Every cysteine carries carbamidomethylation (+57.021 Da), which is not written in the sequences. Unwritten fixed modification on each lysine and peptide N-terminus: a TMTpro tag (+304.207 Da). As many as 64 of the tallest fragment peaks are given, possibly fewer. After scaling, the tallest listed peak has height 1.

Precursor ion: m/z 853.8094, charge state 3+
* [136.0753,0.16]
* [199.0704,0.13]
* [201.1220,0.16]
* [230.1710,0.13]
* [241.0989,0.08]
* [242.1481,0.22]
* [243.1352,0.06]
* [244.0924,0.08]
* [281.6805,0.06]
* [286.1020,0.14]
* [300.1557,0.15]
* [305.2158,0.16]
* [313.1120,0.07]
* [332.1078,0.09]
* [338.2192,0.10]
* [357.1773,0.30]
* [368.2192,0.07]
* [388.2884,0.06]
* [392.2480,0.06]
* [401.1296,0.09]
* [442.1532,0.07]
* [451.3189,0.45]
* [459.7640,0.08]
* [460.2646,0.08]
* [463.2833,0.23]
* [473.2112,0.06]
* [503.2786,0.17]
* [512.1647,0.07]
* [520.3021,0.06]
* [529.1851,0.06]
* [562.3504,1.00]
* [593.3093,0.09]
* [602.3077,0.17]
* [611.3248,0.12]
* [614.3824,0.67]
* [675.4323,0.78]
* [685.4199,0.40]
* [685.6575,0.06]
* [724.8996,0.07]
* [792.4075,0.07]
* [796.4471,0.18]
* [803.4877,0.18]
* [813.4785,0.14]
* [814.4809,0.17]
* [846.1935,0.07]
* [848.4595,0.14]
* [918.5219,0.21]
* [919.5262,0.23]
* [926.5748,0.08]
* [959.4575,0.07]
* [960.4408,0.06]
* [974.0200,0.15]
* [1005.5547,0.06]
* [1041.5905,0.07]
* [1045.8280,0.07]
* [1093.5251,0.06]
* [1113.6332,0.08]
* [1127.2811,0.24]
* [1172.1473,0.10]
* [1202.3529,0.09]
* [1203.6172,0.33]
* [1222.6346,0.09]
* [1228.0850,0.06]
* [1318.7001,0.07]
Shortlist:
  SAVLQDSESILADLQAYK	99%
Modified residues: only the fixed ones | Error: -1.0 ppm | Explained intensity: 62% | Bonds covered: 12 of 17 | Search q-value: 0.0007 | Protein: CYFIP-related Rac1 interactor A (CYRIA, Q9H0Q0) | Specificity: one end was not made by the enzyme | Stretches of unproven order: E8-A12, D13-L14
Marked peaks:
  451.3189 y1
  614.3824 y2
  685.4199 y3
  813.4785 y4
  1041.5905 y6
  392.2480 b1
  463.2833 b2
  562.3504 b3
  675.4323 b4
  803.4877 b5
  918.5219 b6
  1005.5547 b7
  796.4471 y4-17
  1203.6172 b9-18
  201.1220 SI internal
  242.1481 LQ internal
  244.0924 QD internal
  300.1557 LAD internal
  332.1078 DSE internal
  357.1773 LQD internal
  136.0753 imm(Y)
  305.2158 cleaved tag
  919.5262 b6 iso1

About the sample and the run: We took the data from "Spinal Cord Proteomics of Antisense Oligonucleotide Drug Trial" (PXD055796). organism=Homo sapiens. Recorded for this sample: run type: fraction series; material: spinal cord tissue; extract: high-pH reversed-phase peptide fraction; fraction: 86. enzyme=trypsin. Instrument used: Orbitrap Astral. Fragmentation used: HCD.